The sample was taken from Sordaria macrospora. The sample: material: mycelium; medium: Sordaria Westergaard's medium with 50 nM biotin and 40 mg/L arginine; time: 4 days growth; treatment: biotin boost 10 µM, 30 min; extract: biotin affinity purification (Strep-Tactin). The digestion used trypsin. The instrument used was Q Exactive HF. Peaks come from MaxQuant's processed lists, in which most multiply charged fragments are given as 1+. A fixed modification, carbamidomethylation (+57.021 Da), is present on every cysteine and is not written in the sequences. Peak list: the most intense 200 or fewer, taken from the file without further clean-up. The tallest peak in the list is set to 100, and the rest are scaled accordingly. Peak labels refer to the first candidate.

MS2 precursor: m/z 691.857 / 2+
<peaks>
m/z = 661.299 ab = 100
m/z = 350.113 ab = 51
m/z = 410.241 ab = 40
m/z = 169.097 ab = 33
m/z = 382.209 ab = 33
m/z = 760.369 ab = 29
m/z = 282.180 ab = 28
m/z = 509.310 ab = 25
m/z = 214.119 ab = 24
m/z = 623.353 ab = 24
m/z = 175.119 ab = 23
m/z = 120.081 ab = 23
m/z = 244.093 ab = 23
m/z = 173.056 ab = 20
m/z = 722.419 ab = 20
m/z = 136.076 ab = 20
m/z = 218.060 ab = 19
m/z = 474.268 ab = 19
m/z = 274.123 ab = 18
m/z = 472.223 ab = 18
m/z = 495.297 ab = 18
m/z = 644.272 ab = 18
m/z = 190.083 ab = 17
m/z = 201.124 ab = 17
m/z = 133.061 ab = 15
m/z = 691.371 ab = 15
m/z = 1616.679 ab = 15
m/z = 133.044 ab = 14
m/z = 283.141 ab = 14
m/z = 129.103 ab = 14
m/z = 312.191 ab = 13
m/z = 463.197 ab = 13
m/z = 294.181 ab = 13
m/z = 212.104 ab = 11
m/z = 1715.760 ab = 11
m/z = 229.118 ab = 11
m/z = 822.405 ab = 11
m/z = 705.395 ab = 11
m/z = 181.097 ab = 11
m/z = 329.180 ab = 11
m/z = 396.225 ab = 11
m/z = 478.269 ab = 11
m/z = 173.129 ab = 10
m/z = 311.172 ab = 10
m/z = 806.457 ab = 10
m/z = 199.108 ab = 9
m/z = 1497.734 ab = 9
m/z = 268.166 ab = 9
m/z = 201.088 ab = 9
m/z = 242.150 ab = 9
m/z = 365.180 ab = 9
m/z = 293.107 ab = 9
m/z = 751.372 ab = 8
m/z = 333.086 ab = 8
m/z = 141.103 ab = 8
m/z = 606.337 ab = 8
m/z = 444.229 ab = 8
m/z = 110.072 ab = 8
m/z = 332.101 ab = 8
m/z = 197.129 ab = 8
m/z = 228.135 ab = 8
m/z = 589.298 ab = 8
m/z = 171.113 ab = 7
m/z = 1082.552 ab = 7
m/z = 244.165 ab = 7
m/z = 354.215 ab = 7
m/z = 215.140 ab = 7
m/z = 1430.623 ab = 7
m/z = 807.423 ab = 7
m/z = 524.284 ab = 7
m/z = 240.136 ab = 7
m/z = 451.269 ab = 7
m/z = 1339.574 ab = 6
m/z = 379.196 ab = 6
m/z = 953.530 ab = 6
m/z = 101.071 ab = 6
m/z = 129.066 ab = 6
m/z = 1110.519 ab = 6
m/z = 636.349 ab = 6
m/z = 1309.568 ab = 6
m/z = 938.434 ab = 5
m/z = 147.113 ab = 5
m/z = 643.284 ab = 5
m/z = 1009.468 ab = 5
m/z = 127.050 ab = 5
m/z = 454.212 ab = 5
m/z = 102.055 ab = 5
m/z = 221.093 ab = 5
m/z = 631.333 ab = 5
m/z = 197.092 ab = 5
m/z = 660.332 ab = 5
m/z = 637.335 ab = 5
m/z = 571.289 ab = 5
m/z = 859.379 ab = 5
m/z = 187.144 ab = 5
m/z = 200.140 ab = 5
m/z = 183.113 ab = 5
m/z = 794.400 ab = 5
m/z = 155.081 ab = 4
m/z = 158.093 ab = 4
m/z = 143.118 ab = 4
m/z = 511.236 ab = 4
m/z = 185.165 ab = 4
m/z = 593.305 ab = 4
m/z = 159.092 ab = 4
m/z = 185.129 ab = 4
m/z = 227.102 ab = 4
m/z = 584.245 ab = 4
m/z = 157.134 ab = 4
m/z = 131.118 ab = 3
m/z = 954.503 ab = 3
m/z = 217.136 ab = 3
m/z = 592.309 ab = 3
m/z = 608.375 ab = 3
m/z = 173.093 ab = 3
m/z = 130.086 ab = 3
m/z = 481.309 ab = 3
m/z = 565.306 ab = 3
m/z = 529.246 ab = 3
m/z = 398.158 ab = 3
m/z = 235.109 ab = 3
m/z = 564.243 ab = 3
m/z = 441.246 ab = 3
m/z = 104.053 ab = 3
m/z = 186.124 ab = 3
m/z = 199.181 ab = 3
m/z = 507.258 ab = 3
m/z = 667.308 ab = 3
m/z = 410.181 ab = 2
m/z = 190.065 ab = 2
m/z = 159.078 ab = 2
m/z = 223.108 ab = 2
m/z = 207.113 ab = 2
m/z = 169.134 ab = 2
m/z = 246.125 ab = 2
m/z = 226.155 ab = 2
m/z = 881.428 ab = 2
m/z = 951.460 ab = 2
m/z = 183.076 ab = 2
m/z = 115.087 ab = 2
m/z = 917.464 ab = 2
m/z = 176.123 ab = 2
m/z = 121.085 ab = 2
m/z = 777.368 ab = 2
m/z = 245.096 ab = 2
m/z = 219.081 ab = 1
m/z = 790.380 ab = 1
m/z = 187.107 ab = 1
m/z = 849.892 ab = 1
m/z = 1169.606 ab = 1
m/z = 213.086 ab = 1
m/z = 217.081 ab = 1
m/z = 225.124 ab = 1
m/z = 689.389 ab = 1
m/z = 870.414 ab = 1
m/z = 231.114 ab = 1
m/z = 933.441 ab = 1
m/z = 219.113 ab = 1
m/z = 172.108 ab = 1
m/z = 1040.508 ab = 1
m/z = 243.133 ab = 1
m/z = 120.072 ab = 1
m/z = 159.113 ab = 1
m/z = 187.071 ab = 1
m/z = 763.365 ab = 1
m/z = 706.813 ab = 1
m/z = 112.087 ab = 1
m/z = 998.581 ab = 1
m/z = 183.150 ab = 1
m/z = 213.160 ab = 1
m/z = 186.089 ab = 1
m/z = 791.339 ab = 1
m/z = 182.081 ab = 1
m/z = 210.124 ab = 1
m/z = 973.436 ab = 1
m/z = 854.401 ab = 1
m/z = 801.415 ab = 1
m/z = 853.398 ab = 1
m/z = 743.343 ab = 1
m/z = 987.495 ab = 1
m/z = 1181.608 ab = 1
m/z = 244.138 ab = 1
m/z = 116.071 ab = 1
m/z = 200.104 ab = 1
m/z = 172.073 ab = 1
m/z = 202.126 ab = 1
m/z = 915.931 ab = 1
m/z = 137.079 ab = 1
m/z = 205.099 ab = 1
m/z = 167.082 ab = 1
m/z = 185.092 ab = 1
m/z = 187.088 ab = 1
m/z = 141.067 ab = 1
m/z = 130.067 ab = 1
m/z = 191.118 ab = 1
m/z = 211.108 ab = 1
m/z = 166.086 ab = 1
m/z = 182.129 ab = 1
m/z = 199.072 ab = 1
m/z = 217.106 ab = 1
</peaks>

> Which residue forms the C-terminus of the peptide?
Asparagine, written N.

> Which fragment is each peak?
ion	m/z
y1	133.06
y2	190.08
y3	350.11
y4	463.20
y5	564.24
y6	661.30
y7	760.37
y11	1169.61
b2	214.12
b3	311.17
b4	382.21
b5	495.30
b6	623.35
b7	722.42
y2-18	172.07
y2-17	173.06
y3-18	332.10
y3-17	333.09
y6-18	643.28
y6-17	644.27
y7-17	743.34
y8-18	870.41
b2-17	197.09
b4-17	365.18
b5-17	478.27
b7-17	705.40
a2	186.12
a4	354.22
internal-PAI	282.18
internal-NPA	283.14
internal-PTL-18	294.18
internal-PTL	312.19
internal-NPAI	396.23
internal-PAIQ	410.24
internal-PTLC	472.22
internal-PAIQV	509.31
internal-PTLCG	529.25
imm. Q	101.07
imm. C(cam)	133.04

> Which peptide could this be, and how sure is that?
VNPAIQVPTLCGN (almost certain)

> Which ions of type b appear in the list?
b2, b3, b4, b5, b6 and b7.

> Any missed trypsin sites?
It has none.